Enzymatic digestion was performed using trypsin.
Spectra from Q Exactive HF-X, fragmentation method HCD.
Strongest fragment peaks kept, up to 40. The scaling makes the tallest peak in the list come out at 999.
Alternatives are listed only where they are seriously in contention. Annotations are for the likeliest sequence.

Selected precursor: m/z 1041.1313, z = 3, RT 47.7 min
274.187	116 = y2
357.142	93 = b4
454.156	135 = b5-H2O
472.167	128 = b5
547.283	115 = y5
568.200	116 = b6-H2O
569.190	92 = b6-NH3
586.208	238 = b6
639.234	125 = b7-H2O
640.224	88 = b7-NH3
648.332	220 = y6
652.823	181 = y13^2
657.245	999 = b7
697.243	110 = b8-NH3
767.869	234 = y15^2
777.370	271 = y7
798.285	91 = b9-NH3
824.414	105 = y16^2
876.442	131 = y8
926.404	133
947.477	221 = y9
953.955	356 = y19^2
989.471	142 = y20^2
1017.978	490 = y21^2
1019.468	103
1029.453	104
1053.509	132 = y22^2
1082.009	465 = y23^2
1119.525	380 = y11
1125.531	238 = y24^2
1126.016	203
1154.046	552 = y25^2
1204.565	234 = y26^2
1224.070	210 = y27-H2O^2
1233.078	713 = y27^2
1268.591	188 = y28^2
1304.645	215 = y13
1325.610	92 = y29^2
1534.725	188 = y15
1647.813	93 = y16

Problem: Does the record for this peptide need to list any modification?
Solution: Yes; cyclisation to pyroglutamate on the N-terminus.

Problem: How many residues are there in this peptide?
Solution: Number of residues: 34.

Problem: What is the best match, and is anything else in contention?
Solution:
#1 [Gln->pyro-Glu]-QTGSDNAGTGSGAGAGSDITEGKGDAVETGSEVR, confident

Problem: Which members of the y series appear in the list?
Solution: y2, y5, y6, y7, y8, y9, y11, y13, y15, y16, y19, y20, y21, y22, y23, y24, y25, y26, y27, y28 and y29.